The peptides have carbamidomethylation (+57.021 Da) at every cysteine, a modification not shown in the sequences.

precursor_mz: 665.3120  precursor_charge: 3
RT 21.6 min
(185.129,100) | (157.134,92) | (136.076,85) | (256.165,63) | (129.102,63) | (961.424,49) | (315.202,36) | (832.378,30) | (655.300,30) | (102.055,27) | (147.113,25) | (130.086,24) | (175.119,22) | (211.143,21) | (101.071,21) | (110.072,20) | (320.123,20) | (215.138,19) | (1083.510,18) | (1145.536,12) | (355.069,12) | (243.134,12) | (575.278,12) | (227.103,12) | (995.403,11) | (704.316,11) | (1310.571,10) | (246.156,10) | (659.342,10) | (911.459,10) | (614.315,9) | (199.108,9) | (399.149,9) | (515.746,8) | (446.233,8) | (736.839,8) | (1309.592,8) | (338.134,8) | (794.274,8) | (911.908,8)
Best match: IASSYYPEGDGDSSHLPAK, very likely
Chemical formula: C87H128N22O32
Precursor error: +3.8 ppm
Share of listed intensity explained: 64%
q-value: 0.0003
From protein: Disks large homolog 5 (DLG5, Q8TDM6)
Position in protein: 1073-1091
Species: Homo sapiens
Measured neutral mass: 1992.914 Da
What each peak is: 102.055 = immonium E, 110.072 = immonium H, 129.102 = y1-H2O, 130.086 = y1-NH3, 136.076 = immonium Y, 147.113 = y1, 157.134 = a2, 185.129 = b2, 199.108 = int PE-CO, 211.143 = int LP, 227.103 = int PE, 315.202 = y3, 320.123 = int SSY-H2O, 338.134 = int SSY, 399.149 = int PEGD, 655.300 = y13++, 736.839 = y14++, 911.459 = y9, 1083.510 = y11, 1309.592 = y13

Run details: This sample is of Homo sapiens origin. The digesting enzyme was trypsin. Spectra were recorded on Q Exactive using HCD fragmentation.